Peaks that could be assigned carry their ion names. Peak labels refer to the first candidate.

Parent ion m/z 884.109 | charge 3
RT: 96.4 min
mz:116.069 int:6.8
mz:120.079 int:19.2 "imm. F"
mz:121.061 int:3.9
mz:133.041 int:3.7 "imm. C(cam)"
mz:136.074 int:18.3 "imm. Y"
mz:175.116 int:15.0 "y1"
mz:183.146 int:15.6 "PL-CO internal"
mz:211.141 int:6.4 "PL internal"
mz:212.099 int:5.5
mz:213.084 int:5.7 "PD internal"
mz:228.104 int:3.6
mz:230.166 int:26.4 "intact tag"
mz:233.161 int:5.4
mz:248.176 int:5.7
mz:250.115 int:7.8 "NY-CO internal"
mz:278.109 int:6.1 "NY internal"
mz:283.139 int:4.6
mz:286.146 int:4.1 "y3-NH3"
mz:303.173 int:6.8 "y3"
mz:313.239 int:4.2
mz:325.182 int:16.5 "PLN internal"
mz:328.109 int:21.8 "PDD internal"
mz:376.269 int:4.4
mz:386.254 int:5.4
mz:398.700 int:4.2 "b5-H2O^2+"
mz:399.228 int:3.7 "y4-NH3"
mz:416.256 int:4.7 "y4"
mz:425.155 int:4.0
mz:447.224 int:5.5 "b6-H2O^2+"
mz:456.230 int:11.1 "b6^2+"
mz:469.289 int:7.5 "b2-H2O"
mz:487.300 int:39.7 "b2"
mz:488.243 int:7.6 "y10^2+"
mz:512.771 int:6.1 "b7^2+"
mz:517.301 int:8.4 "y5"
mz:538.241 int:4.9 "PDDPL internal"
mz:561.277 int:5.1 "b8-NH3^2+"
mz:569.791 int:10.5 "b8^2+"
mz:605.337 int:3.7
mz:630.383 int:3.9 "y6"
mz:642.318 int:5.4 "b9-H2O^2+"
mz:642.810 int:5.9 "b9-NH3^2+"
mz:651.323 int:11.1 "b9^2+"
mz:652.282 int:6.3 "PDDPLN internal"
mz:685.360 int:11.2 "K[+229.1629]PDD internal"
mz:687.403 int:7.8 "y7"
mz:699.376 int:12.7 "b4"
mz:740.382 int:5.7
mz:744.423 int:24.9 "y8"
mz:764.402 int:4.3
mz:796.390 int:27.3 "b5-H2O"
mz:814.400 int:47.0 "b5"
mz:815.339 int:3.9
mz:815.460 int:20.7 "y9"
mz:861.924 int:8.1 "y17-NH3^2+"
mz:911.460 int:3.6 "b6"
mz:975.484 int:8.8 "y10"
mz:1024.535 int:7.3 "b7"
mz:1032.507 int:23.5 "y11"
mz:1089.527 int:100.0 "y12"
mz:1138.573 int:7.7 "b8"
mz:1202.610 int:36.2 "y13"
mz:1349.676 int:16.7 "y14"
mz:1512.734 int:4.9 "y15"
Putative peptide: EK[+229.1629]PDDPLNYFIGGC[+57.0215]AGGLTLGAR
Chance of being right: 0.95
Alternatives: none
Calculated monoisotopic mass: 2649.3424 Da
Share of listed intensity explained: 91%
Bond coverage: 19 of 22
Protein match: NADH dehydrogenase [ubiquinone] 1 alpha subcomplex subunit 11 (Ndufa11, Q9D8B4)
Residues: 82-104
Observed mass: 2649.305 Da
Order taken from the database: E1-K2, P3-D4, G21-A22

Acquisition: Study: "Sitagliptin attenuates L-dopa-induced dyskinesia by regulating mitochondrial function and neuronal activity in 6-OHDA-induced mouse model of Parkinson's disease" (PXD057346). organism=Mus musculus. Sample conditions: run type: fraction series; material: striatum; mixed conditions: vehicle + L-dopa and sitagliptin + L-dopa; fraction: fraction 07. Digest: trypsin. Precursors were fragmented using HCD; instrument: Orbitrap Exploris 240.